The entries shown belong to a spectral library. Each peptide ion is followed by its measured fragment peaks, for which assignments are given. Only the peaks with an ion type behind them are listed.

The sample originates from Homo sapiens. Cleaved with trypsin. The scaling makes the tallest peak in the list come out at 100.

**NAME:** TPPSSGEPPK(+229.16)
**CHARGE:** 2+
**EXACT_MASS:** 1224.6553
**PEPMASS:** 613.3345
|Mass|I|Annotation|
|---|---|---|
|157.097|4|int PS-CO|
|171.113|47|a2|
|185.092|6|int PS|
|195.113|4|int PP|
|199.108|17|b2|
|230.170|20|tag ion|
|278.151|4|b3-H2O|
|282.145|4|int PPS|
|296.160|3|b3|
|376.276|57|y1|
|458.189|8|int PSSGE|
|473.329|31|y2|
|514.285|3|y8^2+|
|527.246|6|b6|
|552.371|5|y3-H2O|
|555.241|14|int PPSSGE|
|562.812|24|y9^2+|
|570.382|100|y3|
|681.414|4|y4-H2O|
|756.449|6|y5|
|843.478|8|y6|
|930.509|5|y7|
|1027.563|14|y8|
Chance of being right: 99%

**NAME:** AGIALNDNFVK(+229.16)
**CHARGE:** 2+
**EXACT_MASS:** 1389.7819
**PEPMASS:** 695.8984
|Mass|I|Annotation|
|---|---|---|
|120.081|6|F immonium|
|143.118|4|int GI-CO|
|157.133|14|int IA-CO|
|171.113|5|int GI|
|185.128|12|int IA|
|214.155|6|a3|
|228.134|3|int LN|
|230.077|10|int ND|
|230.170|42|tag ion|
|242.149|63|b3|
|285.192|12|a4|
|299.170|3|int ALN|
|313.186|28|b4|
|343.160|3|int LND|
|344.120|5|int NDN|
|355.233|2|int GIAL|
|359.248|2|y1-NH3|
|376.275|100|y1|
|377.146|3|int DNF|
|398.275|6|a5|
|426.271|2|b5|
|475.343|69|y2|
|491.188|4|int NDNF|
|622.411|31|y3|
|719.428|6|y4-NH3|
|736.454|29|y4|
|834.458|3|y5-NH3|
|851.480|19|y5|
|948.497|7|y6-NH3|
|965.523|22|y6|
|1078.606|7|y7|
|1149.641|3|y8|
Chance of being right: 99%

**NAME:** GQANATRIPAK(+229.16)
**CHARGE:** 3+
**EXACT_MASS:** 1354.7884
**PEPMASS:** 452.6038
|Mass|I|Annotation|
|---|---|---|
|112.087|5|R-NH3 immonium|
|155.082|8|int AT-H2O|
|158.093|9|a2|
|169.061|62|b2-NH3|
|173.092|3|int AT|
|186.088|77|b2|
|230.170|28|tag ion|
|240.098|4|b3-NH3|
|257.124|12|b3|
|258.156|5|int TR|
|272.687|13|y3^2+|
|329.194|5|int ATR|
|376.276|44|y1|
|407.279|7|y5^2+|
|443.236|8|int NATR|
|447.313|32|y2|
|457.803|24|y6^2+|
|493.322|30|y7^2+|
|541.831|9|y8-NH3^2+|
|544.366|100|y3|
|550.343|44|y8^2+|
|577.350|4|y9-NH3^2+|
|585.862|76|y9^2+|
|641.379|5|y10-NH3^2+|
|657.450|17|y4|
|699.353|6|b7|
Chance of being right: 99%

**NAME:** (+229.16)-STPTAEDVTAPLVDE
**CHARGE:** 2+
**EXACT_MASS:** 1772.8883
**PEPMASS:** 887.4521
|Mass|I|Annotation|
|---|---|---|
|141.102|4|int AP-CO|
|148.060|9|y1|
|169.097|10|int AP|
|183.149|69|int PL-CO|
|187.107|12|int DV-CO|
|201.087|4|int AE|
|211.144|100|int PL|
|215.102|15|int DV|
|230.170|27|tag ion|
|245.076|13|y2-H2O|
|263.087|21|y2|
|270.144|3|int PTA|
|282.181|7|int APL|
|310.212|26|int PLV|
|316.113|7|int AED|
|317.201|11|b1|
|328.186|4|int LVD|
|362.155|9|y3|
|390.254|6|a2|
|418.249|36|b2|
|425.239|25|int PLVD|
|457.227|7|y4-H2O|
|514.214|8|int PTAED|
|572.291|28|y5|
|598.338|4|b4-H2O|
|616.350|27|b4|
|659.392|4|a5|
|687.387|31|b5|
|816.428|32|b6|
|913.439|5|b7-H2O|
|931.455|82|b7|
|1030.525|15|b8|
|1113.562|14|b9-H2O|
|1131.571|18|b9|
|1184.594|9|b10-H2O|
|1202.606|13|b10|
Chance of being right: 99%

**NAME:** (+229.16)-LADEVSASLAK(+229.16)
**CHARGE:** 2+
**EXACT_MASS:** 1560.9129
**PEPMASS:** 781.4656
|Mass|I|Annotation|
|---|---|---|
|230.170|100|tag ion|
|315.259|25|a1|
|343.254|33|b1|
|376.275|46|y1|
|386.296|6|a2|
|414.291|16|b2|
|447.312|25|y2|
|529.318|61|b3|
|560.396|12|y3|
|630.363|9|a4|
|647.429|18|y4|
|658.360|44|b4|
|718.464|12|y5|
|729.434|6|a5|
|757.428|22|b5|
|772.458|9|p-H2O^2+|
|805.497|27|y6|
|826.449|6|b6-H2O|
|844.461|14|b6|
|897.484|6|b7-H2O|
|904.566|10|y7|
|915.495|9|b7|
|974.535|4|a8|
|984.520|7|b8-H2O|
|1002.529|11|b8|
|1015.598|4|y8-H2O|
|1033.606|14|y8|
|1097.602|10|b9-H2O|
|1115.618|5|b9|
|1148.636|7|y9|
|1186.654|7|b10|
|1219.677|8|y10|
Chance of being right: 99%

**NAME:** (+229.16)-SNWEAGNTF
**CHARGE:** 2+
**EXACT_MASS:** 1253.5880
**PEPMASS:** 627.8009
|Mass|I|Annotation|
|---|---|---|
|120.081|51|F immonium|
|159.091|15|W immonium|
|166.086|32|y1|
|172.071|11|int GN|
|188.103|5|int NT-CO|
|216.098|19|int NT|
|230.170|83|tag ion|
|249.123|17|y2-H2O|
|255.108|5|int GNT-H2O|
|267.133|19|y2|
|273.119|8|int GNT|
|289.207|5|a1|
|317.201|15|b1|
|363.165|9|y3-H2O|
|364.149|9|y3-NH3|
|403.249|10|a2|
|431.245|60|b2|
|589.329|45|a3|
|617.322|58|b3|
|718.371|33|a4|
|729.336|6|b4-NH3|
|746.366|100|b4|
|817.405|30|b5|
|874.426|29|b6|
|988.463|10|b7|
Chance of being right: 99%